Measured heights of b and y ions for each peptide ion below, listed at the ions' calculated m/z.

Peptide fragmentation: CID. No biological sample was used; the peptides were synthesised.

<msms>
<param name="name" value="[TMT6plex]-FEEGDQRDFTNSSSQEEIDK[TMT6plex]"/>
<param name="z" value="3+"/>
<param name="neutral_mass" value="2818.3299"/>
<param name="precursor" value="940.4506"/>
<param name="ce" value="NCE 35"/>
<peak_mz>376.276 377.239 431.740 491.303 506.281 539.285 546.270 604.387 626.317 635.324 677.317 692.345 727.841 733.429 733.862 784.863 807.372 828.379 862.472 871.895 915.411 979.440 990.531 1006.990 1043.961 1064.503 1077.562 1093.014 1108.483 1157.535 1164.595 1165.025 1206.559 1222.057 1251.627 1353.627 1365.670 1466.717 1613.786</peak_mz>
<RelativeIntensity>330 70 20 60 100 10 50 150 20 80 10 10 50 140 70 90 1000 80 130 20 80 60 50 890 150 30 40 60 230 60 70 30 30 710 50 20 40 30 70</RelativeIntensity>
<annotation>"y1" "b1" "y5^2" "y2" "b2" "y7^2" "b7^2" "y3" "y9^2" "b3" "b9^2" "b4" "b10^2" "y4" "y11^2" "b11^2" "b5" "b12^2" "y5" "b13^2" "b14^2" "b15^2" "y6" "y15^2" "b16^2" "y16^2" "y7" "y17^2" "b17^2" "y18^2" "y8" "b18^2" "b8" "y19^2" "y9" "b9" "y10" "y11" "y12"</annotation>
</msms>

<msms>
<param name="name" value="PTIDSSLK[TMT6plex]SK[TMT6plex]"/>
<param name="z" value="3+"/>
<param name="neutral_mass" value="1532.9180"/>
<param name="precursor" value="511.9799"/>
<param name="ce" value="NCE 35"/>
<peak_mz>199.108 312.192 376.276 410.786 427.219 463.308 467.328 536.316 554.361 579.832 601.283 611.874 668.416 714.367 718.940</peak_mz>
<RelativeIntensity>70 20 120 210 130 250 300 160 480 50 30 680 1000 20 380</RelativeIntensity>
<annotation>"b2" "b3" "y1" "y3^2" "b4" "y2" "y4^2" "b8^2" "y6^2" "b9^2" "b6" "y7^2" "y8^2" "b7" "y9^2"</annotation>
</msms>

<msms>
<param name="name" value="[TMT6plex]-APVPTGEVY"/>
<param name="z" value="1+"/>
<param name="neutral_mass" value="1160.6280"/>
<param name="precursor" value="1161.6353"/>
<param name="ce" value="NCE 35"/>
<peak_mz>398.260 497.328 665.314 695.429 752.450 764.383 861.435 881.493 980.561</peak_mz>
<RelativeIntensity>70 670 770 140 90 20 660 1000 940</RelativeIntensity>
<annotation>"b2" "b3" "y6" "b5" "b6" "y7" "y8" "b7" "b8"</annotation>
</msms>

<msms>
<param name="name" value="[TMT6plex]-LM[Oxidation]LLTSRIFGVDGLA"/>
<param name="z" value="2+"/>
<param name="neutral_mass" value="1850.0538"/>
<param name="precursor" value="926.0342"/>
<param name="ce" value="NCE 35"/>
<peak_mz>343.254 490.290 530.823 531.277 587.365 603.374 660.899 678.346 681.393 689.410 716.458 738.944 754.911 791.430 796.458 817.505 824.968 881.510 904.538 947.531 1034.563 1060.639 1135.611 1173.723 1248.695 1320.791 1361.779 1476.881 1508.814</peak_mz>
<RelativeIntensity>50 20 20 20 20 20 40 20 20 30 40 50 20 20 1000 50 220 480 130 20 20 10 40 20 30 20 20 10 10</RelativeIntensity>
<annotation>"b1" "b2" "b7^2" "y6" "b8^2" "b3" "b9^2" "y7" "y13^2" "b10^2" "b4" "b11^2" "y14^2" "y8" "b12^2" "b5" "b13^2" "b14^2" "b6" "y9" "y10" "b7" "y11" "b8" "y12" "b9" "y13" "b11" "y14"</annotation>
</msms>

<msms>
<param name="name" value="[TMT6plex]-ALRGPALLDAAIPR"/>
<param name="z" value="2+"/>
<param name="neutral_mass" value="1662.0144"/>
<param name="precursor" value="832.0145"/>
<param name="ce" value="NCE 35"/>
<peak_mz>272.172 301.207 414.291 456.293 527.330 568.853 570.393 604.372 625.372 627.414 639.890 642.357 696.432 744.959 755.441 795.504 1021.672 1036.615 1093.636 1136.699 1207.736 1278.773 1391.857 1488.910</peak_mz>
<RelativeIntensity>50 20 20 20 950 80 90 70 30 20 190 30 190 30 30 40 20 40 150 1000 20 40 130 20</RelativeIntensity>
<annotation>"y2" "b1" "b2" "y4" "y5" "b9^2" "b3" "b10^2" "y12^2" "b4" "b11^2" "y6" "b12^2" "b13^2" "y7" "b6" "b8" "y10" "y11" "b9" "b10" "b11" "b12" "b13"</annotation>
</msms>